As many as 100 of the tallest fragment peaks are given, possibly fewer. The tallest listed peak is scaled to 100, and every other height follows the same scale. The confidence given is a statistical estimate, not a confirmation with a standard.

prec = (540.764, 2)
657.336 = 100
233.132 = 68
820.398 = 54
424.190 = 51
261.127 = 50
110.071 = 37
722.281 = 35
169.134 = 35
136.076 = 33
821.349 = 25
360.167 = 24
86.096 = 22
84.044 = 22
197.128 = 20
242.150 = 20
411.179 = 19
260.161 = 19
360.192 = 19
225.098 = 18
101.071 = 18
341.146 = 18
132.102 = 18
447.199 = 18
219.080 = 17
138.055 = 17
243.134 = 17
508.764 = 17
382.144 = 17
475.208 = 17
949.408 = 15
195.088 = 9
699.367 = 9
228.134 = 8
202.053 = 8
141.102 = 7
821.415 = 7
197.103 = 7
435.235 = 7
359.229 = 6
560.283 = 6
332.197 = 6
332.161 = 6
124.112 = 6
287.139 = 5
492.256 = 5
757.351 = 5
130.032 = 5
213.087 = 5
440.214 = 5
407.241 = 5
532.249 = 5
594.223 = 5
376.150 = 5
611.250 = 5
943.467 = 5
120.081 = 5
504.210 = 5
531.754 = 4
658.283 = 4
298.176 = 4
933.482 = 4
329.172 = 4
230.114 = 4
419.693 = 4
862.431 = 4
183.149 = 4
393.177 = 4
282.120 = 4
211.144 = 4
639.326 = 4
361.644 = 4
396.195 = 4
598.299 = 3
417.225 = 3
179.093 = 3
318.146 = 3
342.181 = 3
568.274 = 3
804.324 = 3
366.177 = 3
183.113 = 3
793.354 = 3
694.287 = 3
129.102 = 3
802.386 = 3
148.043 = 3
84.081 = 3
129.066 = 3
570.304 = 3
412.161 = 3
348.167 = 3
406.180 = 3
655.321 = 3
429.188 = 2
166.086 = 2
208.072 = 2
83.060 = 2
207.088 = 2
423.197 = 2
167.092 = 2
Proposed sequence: M(+15.99)LYPLSHGF - 0.99
Mods: oxidation on M1
Chemical formula: C51H73N11O13S
Calculated mass: 1079.5110 Da
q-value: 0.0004
Species: Homo sapiens
Measured neutral mass: 1079.513 Da
Peaks accounted for:
m/z 657.34: y6
m/z 233.13: a2
m/z 820.40: y7
m/z 424.19: b3
m/z 261.13: b2
m/z 110.07: imm. H
m/z 136.08: imm. Y
m/z 360.17: y3
m/z 86.10: imm. L/I
m/z 197.13: b2-CH4SO
m/z 360.19: b3-CH4SO
m/z 225.10: int(SH)
m/z 447.20: y4
m/z 508.76: p-CH4SO(2+)
m/z 195.09: int(HG)
m/z 197.10: int(SH-CO)
m/z 435.24: int(PLSH)
m/z 560.28: y5
m/z 492.26: int(PLSHG)
m/z 532.25: p-NH3(2+)
m/z 120.08: imm. F
m/z 531.75: p-H2O(2+)
m/z 298.18: int(PLS)
m/z 933.48: y8
m/z 329.17: y6(2+)
m/z 183.15: int(PL-CO)
m/z 282.12: int(SHG)
m/z 211.14: int(PL)
m/z 639.33: y6-H2O
m/z 396.20: a3
m/z 802.39: y7-H2O
m/z 406.18: b3-H2O
m/z 429.19: y4-H2O
m/z 166.09: y1
m/z 207.09: int(SH-H2O)
m/z 167.09: int(HG-CO)
Likely also present: AM(+15.99)YPDQVQL/2 at m/z 540.76, with y1 132.10, b2 219.08, y2 260.16, y3 359.23, b3 382.14, b5 594.22, y6 699.37, b6 722.28, b7 821.35, y7 862.43, b8 949.41

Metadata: Organism: Homo sapiens. Sample details: run type: fraction series; strain: SK-N-MC expressing HLA-A*02:01; material: cells; health: Ewing sarcoma; treatment: interferon gamma; dose: 100 IU/mL; time: 24 h; extract: HLA class I peptides (bb7.2 immunoprecipitation); fraction: 7. Undigested sample; no protease applied. Instrument: Orbitrap Fusion (fragmentation by HCD).